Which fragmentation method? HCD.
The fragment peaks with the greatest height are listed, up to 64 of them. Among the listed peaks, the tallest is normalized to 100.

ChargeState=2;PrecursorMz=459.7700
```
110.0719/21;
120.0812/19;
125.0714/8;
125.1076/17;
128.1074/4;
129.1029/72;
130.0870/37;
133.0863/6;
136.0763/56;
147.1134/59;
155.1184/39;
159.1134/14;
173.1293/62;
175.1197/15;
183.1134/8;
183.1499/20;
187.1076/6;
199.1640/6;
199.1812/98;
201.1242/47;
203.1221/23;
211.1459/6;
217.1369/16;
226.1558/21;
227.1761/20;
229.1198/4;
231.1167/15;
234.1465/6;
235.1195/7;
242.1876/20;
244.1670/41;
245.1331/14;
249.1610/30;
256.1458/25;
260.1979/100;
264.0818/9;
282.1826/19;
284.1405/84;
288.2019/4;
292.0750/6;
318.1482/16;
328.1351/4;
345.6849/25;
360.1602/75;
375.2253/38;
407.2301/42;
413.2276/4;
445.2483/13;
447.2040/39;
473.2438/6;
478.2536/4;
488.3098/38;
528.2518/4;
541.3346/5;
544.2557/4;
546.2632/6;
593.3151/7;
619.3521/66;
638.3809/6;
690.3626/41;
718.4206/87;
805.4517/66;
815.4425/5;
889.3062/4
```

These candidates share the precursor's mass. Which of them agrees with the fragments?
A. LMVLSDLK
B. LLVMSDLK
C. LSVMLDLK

LSVMLDLK, labeled C. Series b and y, matched ions: 5 for A, 5 for B and 8 for C.

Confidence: 0.99
Annotation:
y1: 147.1134
y2: 260.1979
y3: 375.2253
y4: 488.3098
y5: 619.3521
y6: 718.4206
y7: 805.4517
b2: 201.1242
y1-18: 129.1029
y1-17: 130.0870
y2-18: 242.1876
b2-18: 183.1134
b3-18: 282.1826
b4-18: 413.2276
a2: 173.1293
internal-SVM: 318.1482
internal-MLD: 360.1602
internal-MLDL: 473.2438